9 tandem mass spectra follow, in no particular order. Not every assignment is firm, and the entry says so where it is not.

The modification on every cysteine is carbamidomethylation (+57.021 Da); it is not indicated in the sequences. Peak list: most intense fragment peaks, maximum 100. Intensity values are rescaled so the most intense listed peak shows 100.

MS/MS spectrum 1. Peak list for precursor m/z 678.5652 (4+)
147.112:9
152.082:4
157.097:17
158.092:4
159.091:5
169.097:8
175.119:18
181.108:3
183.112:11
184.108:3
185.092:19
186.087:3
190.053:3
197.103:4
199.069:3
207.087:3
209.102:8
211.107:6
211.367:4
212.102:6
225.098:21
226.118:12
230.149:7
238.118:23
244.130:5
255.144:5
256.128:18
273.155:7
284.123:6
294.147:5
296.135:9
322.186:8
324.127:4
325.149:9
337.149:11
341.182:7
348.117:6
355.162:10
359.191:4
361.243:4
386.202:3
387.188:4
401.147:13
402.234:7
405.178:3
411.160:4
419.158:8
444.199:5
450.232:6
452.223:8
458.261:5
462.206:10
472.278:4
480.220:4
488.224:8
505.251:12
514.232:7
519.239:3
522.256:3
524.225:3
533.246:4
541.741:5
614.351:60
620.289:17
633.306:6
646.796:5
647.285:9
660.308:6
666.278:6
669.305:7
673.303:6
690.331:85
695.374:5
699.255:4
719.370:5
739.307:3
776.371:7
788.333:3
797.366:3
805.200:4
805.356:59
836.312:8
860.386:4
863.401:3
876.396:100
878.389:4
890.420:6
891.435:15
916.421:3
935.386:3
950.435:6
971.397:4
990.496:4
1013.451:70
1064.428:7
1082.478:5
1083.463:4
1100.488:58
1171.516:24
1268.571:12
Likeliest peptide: AADKPADQGAEKHEGAGQSSGVTDQEK (confidence 90%)
PTMs: none | Formula: C109H175N35O46 | Matched intensity: 15% | Bonds covered: 11 of 26 | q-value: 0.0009
Interpreted peaks: y1 at 147.112, b4-17(2+) at 185.092, b4 at 386.202, y3-17 at 387.188, y4 at 519.239, y5 at 620.289, b13(2+) at 660.308, b7 at 669.305, y6 at 719.370, y7 at 776.371, b8 at 797.366, y8 at 863.401, b19-17(2+) at 916.421, y9 at 950.435, y20-17(2+) at 1013.451

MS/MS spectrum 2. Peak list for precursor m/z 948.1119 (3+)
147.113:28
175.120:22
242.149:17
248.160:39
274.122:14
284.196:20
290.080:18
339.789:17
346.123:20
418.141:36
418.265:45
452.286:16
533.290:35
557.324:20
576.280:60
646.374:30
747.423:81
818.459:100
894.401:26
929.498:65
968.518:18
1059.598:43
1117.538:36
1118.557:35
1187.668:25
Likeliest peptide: TSQDYSEELEALCEQLQATLDGLTK (confidence 90%)
PTMs: only the fixed ones | Formula: C119H192N30O48S | Matched intensity: 69% | Bonds covered: 9 of 24 | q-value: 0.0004
Interpreted peaks: y1 at 147.113, int QL at 242.149, y2 at 248.160, int LC at 274.122, int CE at 290.080, int SEE at 346.123, int CEQ at 418.141, y4 at 418.265, y5 at 533.290, y6 at 646.374, y7 at 747.423, y8 at 818.459, y9-17 at 929.498, y10 at 1059.598, y11 at 1187.668

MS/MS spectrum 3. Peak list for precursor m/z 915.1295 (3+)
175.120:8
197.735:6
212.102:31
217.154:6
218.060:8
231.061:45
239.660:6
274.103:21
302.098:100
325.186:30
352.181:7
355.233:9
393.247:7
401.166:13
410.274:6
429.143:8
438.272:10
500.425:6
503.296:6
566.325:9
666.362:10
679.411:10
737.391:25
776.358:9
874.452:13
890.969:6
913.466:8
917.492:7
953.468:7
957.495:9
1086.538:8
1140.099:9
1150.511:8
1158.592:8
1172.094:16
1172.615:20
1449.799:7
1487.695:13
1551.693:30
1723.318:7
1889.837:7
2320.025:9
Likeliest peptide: DDAVPNLIQLITNSVEM[Oxidation]HAYTVQR (confidence 90%)
PTMs: oxidation on M17 | Formula: C118H191N33O40S | Matched intensity: 71% | Bonds covered: 11 of 23 | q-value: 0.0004
Interpreted peaks: y1 at 175.120, int PN at 212.102, b2 at 231.061, a3 at 274.103, b3 at 302.098, int PNL at 325.186, int LIQ at 355.233, b4 at 401.166, int PNLI at 438.272, y4 at 503.296, int PNLIQ at 566.325, y5 at 666.362, int PNLIQL at 679.411, y6 at 737.391, y13(2+) at 776.358, y7 at 874.452, y16(2+) at 953.468, y8-64 at 957.495, y9 at 1150.511, y20(2+) at 1172.094, y13 at 1551.693

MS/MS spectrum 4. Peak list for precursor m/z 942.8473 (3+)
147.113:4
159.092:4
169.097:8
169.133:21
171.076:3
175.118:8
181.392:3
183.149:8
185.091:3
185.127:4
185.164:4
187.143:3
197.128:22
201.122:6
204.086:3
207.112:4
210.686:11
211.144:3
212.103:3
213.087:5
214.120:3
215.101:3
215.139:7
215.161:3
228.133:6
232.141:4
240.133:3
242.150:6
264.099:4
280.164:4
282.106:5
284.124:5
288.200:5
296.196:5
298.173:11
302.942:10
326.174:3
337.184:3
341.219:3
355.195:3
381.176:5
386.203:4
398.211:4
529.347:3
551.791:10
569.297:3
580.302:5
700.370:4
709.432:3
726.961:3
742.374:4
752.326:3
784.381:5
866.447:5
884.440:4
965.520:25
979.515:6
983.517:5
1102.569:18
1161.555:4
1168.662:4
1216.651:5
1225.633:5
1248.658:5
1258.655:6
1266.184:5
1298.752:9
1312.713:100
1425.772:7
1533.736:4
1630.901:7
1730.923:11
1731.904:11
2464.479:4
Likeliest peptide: VPVTSNLSANITGFLPIHCIYQLLR (confidence 90%)
PTMs: only the fixed ones | Formula: C129H208N34O35S | Matched intensity: 57% | Bonds covered: 10 of 24 | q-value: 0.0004
Interpreted peaks: a2 at 169.133, y1 at 175.118, int LP-28 at 183.149, int IT-28 at 187.143, b2 at 197.128, int VT at 201.122, int LP at 211.144, int IT at 215.139, int NL at 228.133, int QL at 242.150, int PVT-18 at 280.164, y2 at 288.200, b3 at 296.196, int PVT at 298.173, int NLSA at 386.203, y4 at 529.347, y8(2+) at 551.791, b6-18 at 580.302, int PIHCIY at 784.381, y7 at 965.520, b10 at 983.517, y8 at 1102.569, y22(2+) at 1266.184, y10 at 1312.713, y14 at 1730.923

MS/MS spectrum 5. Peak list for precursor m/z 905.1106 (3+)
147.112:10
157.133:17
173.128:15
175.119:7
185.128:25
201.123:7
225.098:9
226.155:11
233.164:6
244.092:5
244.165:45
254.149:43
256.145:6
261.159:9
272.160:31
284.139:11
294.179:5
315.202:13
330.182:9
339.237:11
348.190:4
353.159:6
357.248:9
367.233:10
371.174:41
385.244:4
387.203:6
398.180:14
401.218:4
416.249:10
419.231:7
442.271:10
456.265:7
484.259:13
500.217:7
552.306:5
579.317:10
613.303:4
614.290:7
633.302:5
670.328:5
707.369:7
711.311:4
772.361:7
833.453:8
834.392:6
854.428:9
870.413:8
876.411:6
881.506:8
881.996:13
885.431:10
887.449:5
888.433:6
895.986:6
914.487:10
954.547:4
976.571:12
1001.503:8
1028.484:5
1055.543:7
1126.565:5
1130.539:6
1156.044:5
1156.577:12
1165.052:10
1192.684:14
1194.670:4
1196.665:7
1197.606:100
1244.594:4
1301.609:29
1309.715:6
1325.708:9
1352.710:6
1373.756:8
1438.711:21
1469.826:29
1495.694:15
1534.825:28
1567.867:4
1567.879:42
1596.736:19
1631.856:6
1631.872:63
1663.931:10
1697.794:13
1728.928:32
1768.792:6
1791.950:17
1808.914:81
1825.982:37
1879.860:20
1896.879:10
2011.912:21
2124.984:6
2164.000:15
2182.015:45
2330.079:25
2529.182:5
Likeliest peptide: LASLFGLDQATTGHGNEFFQYTAPK (confidence 99%)
PTMs: none | Formula: C124H181N31O38 | Matched intensity: 36% | Bonds covered: 21 of 24 | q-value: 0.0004
Interpreted peaks: y1 at 147.112, a2 at 157.133, b2 at 185.128, y2-18 at 226.155, y2 at 244.165, b3-18 at 254.149, b3 at 272.160, y3 at 315.202, int SLF-18 at 330.182, int SLF at 348.190, a4 at 357.248, b4-18 at 367.233, b4 at 385.244, y4 at 416.249, y5 at 579.317, y10-17(2+) at 614.290, y6 at 707.369, y7 at 854.428, y16-17(2+) at 876.411, y8 at 1001.503, y9 at 1130.539, y21-18(2+) at 1156.044, y21(2+) at 1165.052, y10 at 1244.594, y11 at 1301.609, y13 at 1495.694, y14 at 1596.736, y15 at 1697.794, y17-17 at 1879.860, y17 at 1896.879, y18 at 2011.912, y19 at 2124.984, y20-18 at 2164.000, y20 at 2182.015, y23 at 2529.182

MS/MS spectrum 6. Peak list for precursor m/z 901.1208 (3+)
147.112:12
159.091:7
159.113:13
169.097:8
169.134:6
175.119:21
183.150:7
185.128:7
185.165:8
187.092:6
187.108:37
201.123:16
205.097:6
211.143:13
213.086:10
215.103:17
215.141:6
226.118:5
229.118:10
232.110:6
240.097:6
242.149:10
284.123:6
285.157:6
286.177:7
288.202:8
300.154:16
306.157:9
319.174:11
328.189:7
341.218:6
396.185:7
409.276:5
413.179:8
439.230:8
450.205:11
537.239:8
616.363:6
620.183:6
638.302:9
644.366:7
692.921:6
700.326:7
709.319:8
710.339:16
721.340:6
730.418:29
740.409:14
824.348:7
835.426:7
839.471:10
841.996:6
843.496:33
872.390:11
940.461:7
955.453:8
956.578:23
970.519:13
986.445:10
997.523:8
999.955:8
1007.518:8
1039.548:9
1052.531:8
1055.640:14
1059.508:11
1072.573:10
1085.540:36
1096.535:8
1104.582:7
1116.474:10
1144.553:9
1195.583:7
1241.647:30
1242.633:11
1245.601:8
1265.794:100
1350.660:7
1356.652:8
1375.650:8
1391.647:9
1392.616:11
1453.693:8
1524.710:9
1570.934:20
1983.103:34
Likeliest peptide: VPDSCCPWEPAHPLVLLANLLSGR (confidence 90%)
PTMs: only the fixed ones | Formula: C120H189N33O34S2 | Matched intensity: 33% | Bonds covered: 10 of 23 | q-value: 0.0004
Interpreted peaks: W immonium at 159.091, a2 at 169.134, y1 at 175.119, int PAH at 306.157, y3 at 319.174, int NLL at 341.218, int PWE at 413.179, y13-18(2+) at 692.921, y7 at 730.418, y16-17(2+) at 841.996, y8 at 843.496, y9 at 956.578, y10 at 1055.640, y21(2+) at 1195.583, y12 at 1265.794, y15 at 1570.934, y18 at 1983.103

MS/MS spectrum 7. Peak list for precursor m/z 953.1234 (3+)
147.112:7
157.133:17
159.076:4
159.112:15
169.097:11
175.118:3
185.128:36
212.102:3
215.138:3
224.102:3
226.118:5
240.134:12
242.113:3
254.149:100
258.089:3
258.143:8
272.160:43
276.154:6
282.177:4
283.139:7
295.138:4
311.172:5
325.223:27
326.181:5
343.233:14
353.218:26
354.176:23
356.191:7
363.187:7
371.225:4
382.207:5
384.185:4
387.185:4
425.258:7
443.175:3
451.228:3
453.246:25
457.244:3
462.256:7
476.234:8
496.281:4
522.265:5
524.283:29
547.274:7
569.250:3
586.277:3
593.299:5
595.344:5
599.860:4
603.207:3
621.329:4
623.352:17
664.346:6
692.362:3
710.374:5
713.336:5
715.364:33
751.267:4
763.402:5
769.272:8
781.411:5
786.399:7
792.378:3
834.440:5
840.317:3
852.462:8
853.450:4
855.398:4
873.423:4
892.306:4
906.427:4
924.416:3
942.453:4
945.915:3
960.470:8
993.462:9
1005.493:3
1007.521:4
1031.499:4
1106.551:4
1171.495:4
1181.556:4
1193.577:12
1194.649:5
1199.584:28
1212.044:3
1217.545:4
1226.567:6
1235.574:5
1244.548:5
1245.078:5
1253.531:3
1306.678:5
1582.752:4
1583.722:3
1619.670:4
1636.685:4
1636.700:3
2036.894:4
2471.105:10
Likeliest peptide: no reliable match

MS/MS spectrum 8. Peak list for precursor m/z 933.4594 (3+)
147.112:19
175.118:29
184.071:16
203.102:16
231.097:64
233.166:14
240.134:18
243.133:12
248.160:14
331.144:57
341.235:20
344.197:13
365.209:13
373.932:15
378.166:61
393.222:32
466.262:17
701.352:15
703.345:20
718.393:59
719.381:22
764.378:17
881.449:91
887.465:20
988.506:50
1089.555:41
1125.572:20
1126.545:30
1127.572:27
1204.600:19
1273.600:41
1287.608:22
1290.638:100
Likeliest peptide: unknown

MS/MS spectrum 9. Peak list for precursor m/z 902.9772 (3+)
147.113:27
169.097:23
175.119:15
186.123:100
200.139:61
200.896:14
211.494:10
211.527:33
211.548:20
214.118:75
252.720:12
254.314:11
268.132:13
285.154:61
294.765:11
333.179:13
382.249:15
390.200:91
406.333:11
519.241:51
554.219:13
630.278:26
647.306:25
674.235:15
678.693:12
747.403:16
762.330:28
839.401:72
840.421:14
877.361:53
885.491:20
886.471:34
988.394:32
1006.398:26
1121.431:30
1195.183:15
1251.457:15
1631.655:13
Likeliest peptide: unassigned

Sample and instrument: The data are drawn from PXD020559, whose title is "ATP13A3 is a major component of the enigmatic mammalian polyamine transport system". Sampled organism(s): Cricetulus griseus. The study asks why mutant Chinese hamster ovary cells (CHO-MG) take up less polyamine and resist the polyamine synthesis inhibitor MGBG. Label-free membrane proteomics compared four biological replicates each of wild-type CHO and CHO-MG cells, alongside genome sequencing and knockdown or complementation of ATP13A3. Peptides were produced with trypsin as the protease. Measured on Q Exactive HF. Multiply charged fragments may be listed at their singly charged m/z, since the data were charge-deconvoluted.